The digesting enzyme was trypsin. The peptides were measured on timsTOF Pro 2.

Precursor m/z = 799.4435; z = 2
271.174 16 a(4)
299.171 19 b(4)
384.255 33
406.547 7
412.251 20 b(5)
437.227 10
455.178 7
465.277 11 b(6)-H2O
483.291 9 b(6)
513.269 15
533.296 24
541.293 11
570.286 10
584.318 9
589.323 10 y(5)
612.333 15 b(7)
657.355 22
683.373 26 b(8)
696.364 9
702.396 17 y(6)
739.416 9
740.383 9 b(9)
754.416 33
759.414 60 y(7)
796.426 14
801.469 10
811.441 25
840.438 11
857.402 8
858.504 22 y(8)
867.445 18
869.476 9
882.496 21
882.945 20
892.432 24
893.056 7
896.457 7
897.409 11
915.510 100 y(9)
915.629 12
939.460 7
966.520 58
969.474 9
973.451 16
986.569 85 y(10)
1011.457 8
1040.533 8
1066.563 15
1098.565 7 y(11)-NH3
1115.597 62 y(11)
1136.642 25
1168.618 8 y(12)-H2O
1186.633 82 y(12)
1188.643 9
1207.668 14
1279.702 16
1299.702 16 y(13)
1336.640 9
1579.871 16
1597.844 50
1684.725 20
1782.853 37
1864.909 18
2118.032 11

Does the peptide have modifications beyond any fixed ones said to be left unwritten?
No reportable modification.

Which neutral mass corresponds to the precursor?
The value is 1596.872 Da, the product of (m/z − 1.00728) and 2.

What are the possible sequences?
VAGALAEAGVGLEEIAK
Posterior probability: 99%

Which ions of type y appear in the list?
y5, y6, y7, y8, y9, y10, y11, y12 and y13.

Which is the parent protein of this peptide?
Triokinase/FMN cyclase (TKFC, Q3LXA3), residues 163 to 179.

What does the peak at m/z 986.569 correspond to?
m/z 986.569, ion y(10), the last 10 residues (AGVGLEEIAK), charge 1+.

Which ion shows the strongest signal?
mz=915.510; ion=y(9); description=the last 9 residues (GVGLEEIAK), charge 1+